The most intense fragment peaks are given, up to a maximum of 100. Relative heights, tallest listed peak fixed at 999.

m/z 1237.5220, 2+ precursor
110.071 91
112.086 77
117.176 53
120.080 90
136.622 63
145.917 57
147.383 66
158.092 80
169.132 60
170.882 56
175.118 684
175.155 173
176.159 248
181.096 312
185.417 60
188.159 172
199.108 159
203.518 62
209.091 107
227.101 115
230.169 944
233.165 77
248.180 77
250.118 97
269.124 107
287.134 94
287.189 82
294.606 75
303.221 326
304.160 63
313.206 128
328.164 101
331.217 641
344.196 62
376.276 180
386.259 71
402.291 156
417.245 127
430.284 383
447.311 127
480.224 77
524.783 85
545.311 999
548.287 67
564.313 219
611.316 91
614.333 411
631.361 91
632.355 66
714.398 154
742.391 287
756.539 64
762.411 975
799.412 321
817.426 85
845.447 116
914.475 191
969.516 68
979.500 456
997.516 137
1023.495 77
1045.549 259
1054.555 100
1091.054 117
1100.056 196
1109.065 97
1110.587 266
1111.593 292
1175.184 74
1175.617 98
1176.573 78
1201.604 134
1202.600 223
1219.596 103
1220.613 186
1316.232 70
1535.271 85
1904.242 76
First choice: (+229.16)-TVDS(+79.97)QGPT(+79.97)PVC(+57.02)T(+79.97)PTFLER, probability 95%
Theoretical neutral mass: 2473.0242 Da | Precursor mass error: +2.1 ppm | Bond coverage: 8 of 17 | Protein: MKI67 FHA domain-interacting nucleolar phosphoprotein (NIFK, Q9BYG3) | Position in protein: 227-244 | Protein's organism: Homo sapiens | Measured neutral mass: 2473.029 Da | Order not fixed by the main ion series: S4-T12, P13-T14
Peaks accounted for:
* 112.086 = Imm-R-NH3
* 120.080 = Imm-F
* 158.092 = y1-NH3
* 175.118 = y1
* 181.096 = int. PT-H2O
* 199.108 = int. PT
* 230.169 = cleaved tag
* 287.134 = y2-NH3
* 303.221 = a1
* 304.160 = y2
* 331.217 = b1
* 402.291 = a2
* 417.245 = y3
* 430.284 = b2
* 545.311 = b3
* 564.313 = y4
* 614.333 = b4-H3PO4
* 742.391 = b5-H3PO4
* 762.411 = y6
* 799.412 = b6-H3PO4
* 845.447 = y7-H3PO4
* 1201.604 = y10-H3PO4

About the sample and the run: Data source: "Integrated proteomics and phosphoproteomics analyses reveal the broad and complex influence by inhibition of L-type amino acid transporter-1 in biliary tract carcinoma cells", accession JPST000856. The sample derives from Homo sapiens. Sample conditions: strain: KKU-213; material: biliary tract cancer cells; extract: IMAC phosphopeptide enrichment. enzyme=trypsin. Tandem mass spectra were obtained on Q Exactive.